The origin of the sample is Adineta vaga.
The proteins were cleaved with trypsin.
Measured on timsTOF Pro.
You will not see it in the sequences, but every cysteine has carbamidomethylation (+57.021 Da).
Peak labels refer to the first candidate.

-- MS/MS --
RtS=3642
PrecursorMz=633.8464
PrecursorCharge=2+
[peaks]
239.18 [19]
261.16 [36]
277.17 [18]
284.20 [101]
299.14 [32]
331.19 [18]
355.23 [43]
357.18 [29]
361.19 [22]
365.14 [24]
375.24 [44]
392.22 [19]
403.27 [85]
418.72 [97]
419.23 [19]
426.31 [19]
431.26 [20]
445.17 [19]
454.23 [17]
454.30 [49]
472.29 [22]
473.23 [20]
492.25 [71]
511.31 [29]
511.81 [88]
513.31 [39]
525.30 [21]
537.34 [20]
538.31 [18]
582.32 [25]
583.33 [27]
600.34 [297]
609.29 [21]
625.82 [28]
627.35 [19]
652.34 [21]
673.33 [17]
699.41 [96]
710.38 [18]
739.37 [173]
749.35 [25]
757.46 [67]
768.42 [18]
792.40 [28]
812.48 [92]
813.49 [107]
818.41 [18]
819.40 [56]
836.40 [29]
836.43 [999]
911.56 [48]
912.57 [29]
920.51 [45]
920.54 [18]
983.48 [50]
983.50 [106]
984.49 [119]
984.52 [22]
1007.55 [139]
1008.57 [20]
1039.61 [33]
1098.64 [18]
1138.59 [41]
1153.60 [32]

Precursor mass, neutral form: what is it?
1265.678 Da, which is the difference m/z − 1.00728 multiplied by 2.

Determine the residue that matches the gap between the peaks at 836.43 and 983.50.
gap=147.07; residue=phenylalanine (F); residue mass=147.07

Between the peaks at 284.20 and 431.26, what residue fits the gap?
A difference of 147.06 is observed; it matches phenylalanine (F), residue mass 147.07.

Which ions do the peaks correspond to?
{"y3 +VTR": 375.24, "y4 +Y": 538.31, "y5 +N": 652.34, "y6 +S": 739.37, "y7 +P": 836.43, "y7^2": 418.72, "y8 +F": 983.50, "y8^2": 492.25, "y10 +GL": 1153.60, "b3 +LGL": 284.20, "b4 +F": 431.26, "y6-H2O^2": 361.19, "y7-H2O": 818.41, "y7-NH3": 819.40, "a4": 403.27, "internal PSN": 299.14}

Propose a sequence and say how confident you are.
LGLFPSNYVTR, 99%
Likely co-fragmented peptide: LLQVLVPQVEK, 2+, precursor 633.40. Ions: b3 355.23, b4 454.30, y5 600.34, y6 699.41, y7 812.48, y8 911.56, y9 1039.61